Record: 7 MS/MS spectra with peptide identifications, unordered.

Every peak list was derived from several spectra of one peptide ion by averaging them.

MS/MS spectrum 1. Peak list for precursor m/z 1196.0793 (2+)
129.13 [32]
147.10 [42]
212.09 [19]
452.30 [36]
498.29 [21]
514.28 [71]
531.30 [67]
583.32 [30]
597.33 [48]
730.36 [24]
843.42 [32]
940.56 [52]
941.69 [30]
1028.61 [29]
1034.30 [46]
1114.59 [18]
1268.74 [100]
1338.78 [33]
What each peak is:
ion	m/z
y14	1268.74
y5-NH3	514.28
y5	531.30
y10	940.56
y1	147.10
b8	843.42
y1-H2O	129.13
a6	583.32
y10 iso1	941.69
b5	498.29
b2-NH3	212.09
y12	1114.59
Putative IDs:
* DLPN[+0.9840]GLMTIS[+79.9663]PGSSGPAALSTPVK - 85%
Modified residues: deamidation on N4 and phosphorylation on S10; Elemental formula: C100H168N25O38PS; Stretches of unproven order: D1-G5, L6-T8, I9-S10, P11-G12, G15-L19, S20-V23

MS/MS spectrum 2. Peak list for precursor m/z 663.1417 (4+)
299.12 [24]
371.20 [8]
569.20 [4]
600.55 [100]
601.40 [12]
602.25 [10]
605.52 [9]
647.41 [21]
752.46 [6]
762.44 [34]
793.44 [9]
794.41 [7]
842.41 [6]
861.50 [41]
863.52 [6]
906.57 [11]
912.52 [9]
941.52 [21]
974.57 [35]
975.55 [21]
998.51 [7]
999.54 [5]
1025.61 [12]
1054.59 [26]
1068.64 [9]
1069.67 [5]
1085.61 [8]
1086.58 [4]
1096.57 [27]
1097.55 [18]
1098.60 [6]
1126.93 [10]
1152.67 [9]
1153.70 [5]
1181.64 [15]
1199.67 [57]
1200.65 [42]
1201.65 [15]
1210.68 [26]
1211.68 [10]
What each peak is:
ion	m/z
y11^2+	600.55
y11	1199.67
y11 iso1	1200.65
y8	861.50
y9	974.57
y7	762.44
b11	1096.57
b4	299.12
y6	647.41
y9 iso1	975.55
b11 iso1	1097.55
y11-H2O	1181.64
y21^2+	1126.93
a11	1068.64
y10-NH3	1085.61
y3-NH3	371.20
y10-NH3 iso1	1086.58
Putative IDs:
* AGLGVFANLRPAAVLPQLVDASTLKK - 90%
Modified residues: none; Elemental formula: C121H205N33O33; Stretches of unproven order: A1-G4, F6-P11, A12-L15, P16-Q17, A21-K26

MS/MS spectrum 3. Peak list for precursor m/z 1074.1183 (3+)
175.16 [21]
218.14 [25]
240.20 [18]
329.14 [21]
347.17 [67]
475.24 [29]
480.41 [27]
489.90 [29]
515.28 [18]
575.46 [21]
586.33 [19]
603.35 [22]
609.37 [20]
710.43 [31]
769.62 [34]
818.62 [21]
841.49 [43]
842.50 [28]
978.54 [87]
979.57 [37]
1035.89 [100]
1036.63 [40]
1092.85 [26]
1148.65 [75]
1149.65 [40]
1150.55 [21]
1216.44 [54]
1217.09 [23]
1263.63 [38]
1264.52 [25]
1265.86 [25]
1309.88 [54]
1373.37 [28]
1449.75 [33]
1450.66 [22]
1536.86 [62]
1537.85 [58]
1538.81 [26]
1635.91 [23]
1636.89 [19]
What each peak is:
ion	m/z
y18^2+	1035.89
y8	978.54
y10	1148.65
b3	347.17
y13	1536.86
y13 iso1	1537.85
y21^2+	1216.44
y23^2+	1309.88
y7	841.49
b10 or b19^2+	1036.63
y10 iso1	1149.65
y11	1263.63
y12	1449.75
y6	710.43
y8^2+	489.90
b4	475.24
y7 iso1	842.50
y4	480.41
y19^2+	1092.85
y11 iso1	1264.52
b2	218.14
y14	1635.91
b6	603.35
y12 iso1	1450.66
y14^2+	818.62
b3-H2O	329.14
y1	175.16
y5	609.37
y14 iso1	1636.89
b6-NH3	586.33
b5-NH3	515.28
Putative IDs:
* C[+57.0215]GEQGASVC[+57.0215]SN[+0.9840]PSSYVSWDGIHMTEAAYR - 99%
Modified residues: carbamidomethylation on C1, carbamidomethylation on C9 and deamidation on N11; Elemental formula: C134H198N38O49S3; Stretches of unproven order: C1-G2, G5-A6, S7-V8, C9-S10, P12-Y15, G20-I21, A26-Y28

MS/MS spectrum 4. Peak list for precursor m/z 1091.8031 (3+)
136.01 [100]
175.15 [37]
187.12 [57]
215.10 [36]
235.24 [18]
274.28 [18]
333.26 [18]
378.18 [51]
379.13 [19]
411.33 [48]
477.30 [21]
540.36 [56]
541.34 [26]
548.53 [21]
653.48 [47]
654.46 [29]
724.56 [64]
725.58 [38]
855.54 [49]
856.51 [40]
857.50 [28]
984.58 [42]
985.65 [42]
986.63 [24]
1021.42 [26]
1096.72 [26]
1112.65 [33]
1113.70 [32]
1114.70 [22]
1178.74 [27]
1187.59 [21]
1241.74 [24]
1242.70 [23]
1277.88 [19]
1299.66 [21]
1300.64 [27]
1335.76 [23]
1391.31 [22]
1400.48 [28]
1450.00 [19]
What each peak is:
ion	m/z
Imm-Y	136.01
y6	724.56
a2	187.12
y4	540.36
b3	378.18
y7	855.54
y3	411.33
y5	653.48
y8	984.58
y6 iso1	725.58
y1	175.15
b2	215.10
y9	1112.65
y4 iso1	541.34
y10 or y20^2+	1241.74
b4	477.30
b11	1299.66
y2	274.28
Putative IDs:
* DVYVEDAQHEINEMDDEEQEMAIEHVR - 99%
Modified residues: none; Elemental formula: C135H205N37O54S2; Stretches of unproven order: D1-V2, E5-I11, N12-E18

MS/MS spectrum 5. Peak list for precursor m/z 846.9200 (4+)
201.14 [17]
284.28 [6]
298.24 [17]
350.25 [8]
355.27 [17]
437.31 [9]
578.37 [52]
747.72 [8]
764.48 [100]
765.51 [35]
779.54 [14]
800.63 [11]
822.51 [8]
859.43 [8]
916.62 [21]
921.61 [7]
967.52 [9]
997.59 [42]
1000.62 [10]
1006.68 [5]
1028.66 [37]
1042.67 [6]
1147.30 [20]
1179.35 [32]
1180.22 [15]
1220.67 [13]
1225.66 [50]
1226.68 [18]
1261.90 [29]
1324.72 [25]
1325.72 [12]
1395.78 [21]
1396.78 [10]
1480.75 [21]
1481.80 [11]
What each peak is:
ion	m/z
y7	764.48
y6	578.37
b8	1028.66
y7 iso1	765.51
y22^2+	1179.35
b22^2+	1261.90
y14	1480.75
a2	201.14
y12	1220.67
y14 iso1	1481.80
y15-H2O^2+	800.63
a8	1000.62
b21^3+	822.51
Putative IDs:
* DLLHWLHLPLAM[+15.9949]VPDHPYDANGVWSGSATR - 85%
Modified residues: oxidation on M12; Elemental formula: C154H226N42O43S; Protein match: Beta-fructofuranosidase 1 (IVR1, P49175); Stretches of unproven order: D1-L8, P9-H16, P17-Y18, D19-N21, S25-R30

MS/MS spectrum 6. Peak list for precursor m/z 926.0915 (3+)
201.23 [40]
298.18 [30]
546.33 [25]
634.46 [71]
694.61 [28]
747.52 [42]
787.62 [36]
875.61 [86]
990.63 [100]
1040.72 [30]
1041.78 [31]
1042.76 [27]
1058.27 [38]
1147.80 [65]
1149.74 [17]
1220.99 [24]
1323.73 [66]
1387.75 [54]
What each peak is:
ion	m/z
y8	990.63
y7	875.61
y5	634.46
y18^2+	1147.80
y11	1387.75
y6	747.52
y12^2+	787.62
y11^2+	694.61
y19^2+	1220.99
Putative IDs:
* AYTFDTVEEFWSM[+15.9949]YDQIFRPSK - 90%
Modified residues: oxidation on M13; Elemental formula: C129H178N28O39S; Protein match: Eukaryotic translation initiation factor isoform 4E-2 (O81482); Stretches of unproven order: A1-T3, D5-F10, S12-Y14, F18-K22

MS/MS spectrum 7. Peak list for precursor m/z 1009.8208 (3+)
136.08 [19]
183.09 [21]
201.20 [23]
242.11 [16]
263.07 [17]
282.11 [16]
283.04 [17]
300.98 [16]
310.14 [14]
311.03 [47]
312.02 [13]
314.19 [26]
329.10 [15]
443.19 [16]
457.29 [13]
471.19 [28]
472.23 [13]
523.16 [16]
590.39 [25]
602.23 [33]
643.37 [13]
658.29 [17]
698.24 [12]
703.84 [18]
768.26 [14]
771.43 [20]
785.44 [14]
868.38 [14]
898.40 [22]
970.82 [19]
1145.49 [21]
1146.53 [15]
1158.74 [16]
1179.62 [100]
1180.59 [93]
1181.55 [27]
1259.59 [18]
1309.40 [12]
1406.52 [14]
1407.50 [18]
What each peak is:
ion	m/z
y10	1179.62
y10 iso1	1180.59
b5	602.23
b4	471.19
y10^2+	590.39
y7	898.40
b10	1145.49
Imm-Y	136.08
b12	1407.50
a4	443.19
b10 iso1	1146.53
y5^2+	329.10
y6-NH3	768.26
y2	310.14
b16^2+	868.38
y6	785.44
y3	457.29
Putative IDs:
* AVYHMPTTEN[+0.9840]DM[+15.9949]PSGSIPLALQSLFYK - 90%
Modified residues: deamidation on N10 and oxidation on M12; Elemental formula: C136H207N31O43S2; Stretches of unproven order: A1-H4, P6-N10, D11-M12, P13-S16, P18-A20, S23-L24, Y26-K27

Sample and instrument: The specimen is from Zea mays. The fragmentation method was HCD. Expect fragment mass errors of up to 0.5 m/z.